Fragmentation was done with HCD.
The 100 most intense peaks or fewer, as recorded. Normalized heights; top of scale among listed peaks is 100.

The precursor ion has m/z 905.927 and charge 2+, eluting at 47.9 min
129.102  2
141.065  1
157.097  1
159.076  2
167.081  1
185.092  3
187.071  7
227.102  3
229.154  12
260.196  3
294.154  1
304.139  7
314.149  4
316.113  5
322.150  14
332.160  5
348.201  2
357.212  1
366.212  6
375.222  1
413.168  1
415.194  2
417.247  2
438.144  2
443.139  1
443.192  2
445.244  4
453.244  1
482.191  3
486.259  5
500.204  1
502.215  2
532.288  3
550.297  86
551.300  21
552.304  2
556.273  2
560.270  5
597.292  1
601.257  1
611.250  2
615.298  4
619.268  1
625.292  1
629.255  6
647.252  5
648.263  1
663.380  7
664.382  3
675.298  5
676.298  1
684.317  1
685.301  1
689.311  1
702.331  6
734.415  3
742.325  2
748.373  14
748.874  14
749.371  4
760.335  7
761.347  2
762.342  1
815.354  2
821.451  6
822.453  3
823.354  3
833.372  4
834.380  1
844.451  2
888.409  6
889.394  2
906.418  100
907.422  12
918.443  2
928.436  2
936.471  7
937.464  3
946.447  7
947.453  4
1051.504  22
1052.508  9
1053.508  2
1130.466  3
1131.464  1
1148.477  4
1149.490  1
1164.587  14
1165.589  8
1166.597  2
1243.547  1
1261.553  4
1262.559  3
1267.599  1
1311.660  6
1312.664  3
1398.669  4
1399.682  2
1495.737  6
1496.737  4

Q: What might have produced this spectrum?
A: ADEPSFIDDSAIPSHPL (99%)

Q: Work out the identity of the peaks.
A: [(550.297, "y5"), (1051.504, "y10"), (551.300, "y5 iso1"), (748.373, "y14²⁺"), (322.150, "int(PSH)"), (1164.587, "y11"), (748.874, "y14²⁺ iso1"), (229.154, "y2"), (1052.508, "y10 iso1"), (1165.589, "y11 iso1"), (663.380, "y6"), (936.471, "y9"), (187.071, "b2"), (304.139, "int(PSH-H2O)"), (1311.660, "y12"), (821.451, "y8"), (629.255, "b6-H2O"), (366.212, "y3"), (1495.737, "y14"), (675.298, "int(PSFIDD)"), (332.160, "int(PSF)"), (316.113, "b3"), (560.270, "int(PSFID)"), (1496.737, "y14 iso1"), (1261.553, "b12"), (314.149, "int(PSF-H2O)"), (445.244, "int(PSFI)"), (1148.477, "b11"), (749.371, "y14²⁺ iso2"), (227.102, "int(EP)"), (532.288, "y5-H2O"), (1130.466, "b11-H2O"), (1312.664, "y12 iso1"), (822.453, "y8 iso1"), (185.092, "int(PS)"), (1262.559, "b12 iso1"), (664.382, "y6 iso1"), (482.191, "b5-H2O"), (734.415, "y7"), (159.076, "a2"), (348.201, "y3-H2O"), (1166.597, "y11 iso2"), (1053.508, "y10 iso2"), (552.304, "y5 iso2"), (676.298, "int(PSFIDD) iso1"), (167.081, "int(PS-H2O)"), (1243.547, "b12-H2O"), (1131.464, "b11-H2O iso1"), (413.168, "b4"), (453.244, "y4"), (1149.490, "b11 iso1"), (157.097, "int(PS-CO)")]

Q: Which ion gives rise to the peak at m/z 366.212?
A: The peak at m/z 366.212 is the ion y3, which here means the last 3 residues (HPL), charge 1+.